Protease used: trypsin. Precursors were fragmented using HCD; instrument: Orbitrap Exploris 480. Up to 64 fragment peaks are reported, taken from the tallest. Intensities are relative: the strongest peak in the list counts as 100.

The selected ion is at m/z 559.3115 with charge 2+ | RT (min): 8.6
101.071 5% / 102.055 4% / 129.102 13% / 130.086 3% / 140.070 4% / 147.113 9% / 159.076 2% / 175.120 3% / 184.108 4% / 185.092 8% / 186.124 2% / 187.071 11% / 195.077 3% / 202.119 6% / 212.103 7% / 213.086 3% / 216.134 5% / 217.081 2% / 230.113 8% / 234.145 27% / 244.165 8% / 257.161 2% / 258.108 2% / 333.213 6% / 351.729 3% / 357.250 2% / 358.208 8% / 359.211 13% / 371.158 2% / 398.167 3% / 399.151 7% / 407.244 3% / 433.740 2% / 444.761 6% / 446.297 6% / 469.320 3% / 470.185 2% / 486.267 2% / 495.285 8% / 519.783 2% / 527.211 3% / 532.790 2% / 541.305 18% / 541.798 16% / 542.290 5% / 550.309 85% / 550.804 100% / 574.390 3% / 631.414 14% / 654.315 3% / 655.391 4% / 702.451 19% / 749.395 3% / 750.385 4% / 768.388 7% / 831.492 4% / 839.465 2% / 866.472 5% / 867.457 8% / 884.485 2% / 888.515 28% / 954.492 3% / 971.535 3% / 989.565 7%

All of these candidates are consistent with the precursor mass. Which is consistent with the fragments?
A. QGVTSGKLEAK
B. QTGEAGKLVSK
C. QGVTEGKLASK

B. A count of matched b and y ions gives 4 for A, 15 for B and 6 for C.

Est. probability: 0.90
Fragment assignments:
precursor-NH3^2+: 550.804
precursor-H2O^2+: 550.309
y9: 888.515
y2: 234.145
y7: 702.451
y6: 631.414
y1-H2O: 129.102
internal-GE: 187.071
y1: 147.113
b2: 230.113
y10^2+: 495.285
b9-NH3: 867.457
b4-NH3: 399.151
b2-H2O: 212.103
b8-NH3: 768.388
y10: 989.565
y3: 333.213
a2: 202.119
y4: 446.297
y9^2+: 444.761
a1: 101.071
y2-H2O: 216.134
b9-H2O: 866.472
immonium E: 102.055
y8: 831.492
b7-H2O: 654.315
y1-NH3: 130.086
b2-NH3: 213.086
b4-H2O: 398.167
y7^2+: 351.729
y5: 574.390
b10-NH3: 954.492
y8-H2O^2+: 407.244
b6-NH3: 527.211
internal-GEA: 258.108
internal-GK: 186.124
b5-NH3: 470.185
b9: 884.485
internal-TG: 159.076
b9-H2O^2+: 433.740
internal-AGK: 257.161